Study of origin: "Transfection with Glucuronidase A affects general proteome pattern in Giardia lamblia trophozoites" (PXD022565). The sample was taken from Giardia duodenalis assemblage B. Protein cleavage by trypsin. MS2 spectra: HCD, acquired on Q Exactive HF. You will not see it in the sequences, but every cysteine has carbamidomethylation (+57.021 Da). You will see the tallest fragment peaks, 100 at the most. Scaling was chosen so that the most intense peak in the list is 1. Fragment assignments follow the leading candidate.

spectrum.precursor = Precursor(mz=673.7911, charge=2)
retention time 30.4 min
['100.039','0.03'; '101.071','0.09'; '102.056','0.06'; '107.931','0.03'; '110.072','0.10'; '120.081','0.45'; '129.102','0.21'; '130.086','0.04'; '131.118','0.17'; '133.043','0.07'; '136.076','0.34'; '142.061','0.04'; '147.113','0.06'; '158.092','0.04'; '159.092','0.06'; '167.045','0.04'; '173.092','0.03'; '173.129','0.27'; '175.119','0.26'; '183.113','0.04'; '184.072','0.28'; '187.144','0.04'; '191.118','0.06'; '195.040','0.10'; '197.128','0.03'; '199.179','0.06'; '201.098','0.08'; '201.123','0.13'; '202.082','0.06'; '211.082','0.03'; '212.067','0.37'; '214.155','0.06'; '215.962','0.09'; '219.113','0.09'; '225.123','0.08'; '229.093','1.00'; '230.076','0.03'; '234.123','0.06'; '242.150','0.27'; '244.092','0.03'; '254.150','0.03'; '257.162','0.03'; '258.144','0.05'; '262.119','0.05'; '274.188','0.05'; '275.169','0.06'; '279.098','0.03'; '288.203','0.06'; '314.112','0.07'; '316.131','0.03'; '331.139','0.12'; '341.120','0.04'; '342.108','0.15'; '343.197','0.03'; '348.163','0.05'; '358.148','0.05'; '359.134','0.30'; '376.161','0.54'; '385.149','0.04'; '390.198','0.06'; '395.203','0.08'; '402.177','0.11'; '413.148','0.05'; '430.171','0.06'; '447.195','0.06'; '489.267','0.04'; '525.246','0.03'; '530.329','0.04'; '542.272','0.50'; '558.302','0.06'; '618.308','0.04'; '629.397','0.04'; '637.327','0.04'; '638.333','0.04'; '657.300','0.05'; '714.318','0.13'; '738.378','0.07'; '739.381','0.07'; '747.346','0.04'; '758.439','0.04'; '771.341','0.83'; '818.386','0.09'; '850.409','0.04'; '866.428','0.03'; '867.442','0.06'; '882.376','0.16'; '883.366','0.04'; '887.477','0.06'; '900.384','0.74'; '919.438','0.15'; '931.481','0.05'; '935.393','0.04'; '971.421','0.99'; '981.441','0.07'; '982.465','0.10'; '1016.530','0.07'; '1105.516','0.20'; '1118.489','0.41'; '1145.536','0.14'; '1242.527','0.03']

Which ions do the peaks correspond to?
ion	m/z
y1	175.119
y3	395.203
y4	542.272
y5	657.300
y6	714.318
y7	771.341
y8	900.384
y9	971.421
y10	1118.489
b2	229.093
b3	376.161
b4	447.195
y1-NH3	158.092
y4-NH3	525.246
y8-H2O	882.376
b2-H2O	211.082
b2-NH3	212.067
b3-H2O	358.148
b3-NH3	359.134
b4-NH3	430.171
a2	201.098
a3	348.163
int(FA-CO)	191.118
int(FA)	219.113
int(GGD)	230.076
int(NF-CO)	234.123
int(EGG)	244.092
int(NF)	262.119
imm. E	102.056
imm. F	120.081
imm. Y	136.076

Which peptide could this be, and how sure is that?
{"NNFAEGGDFGYR": "99%"}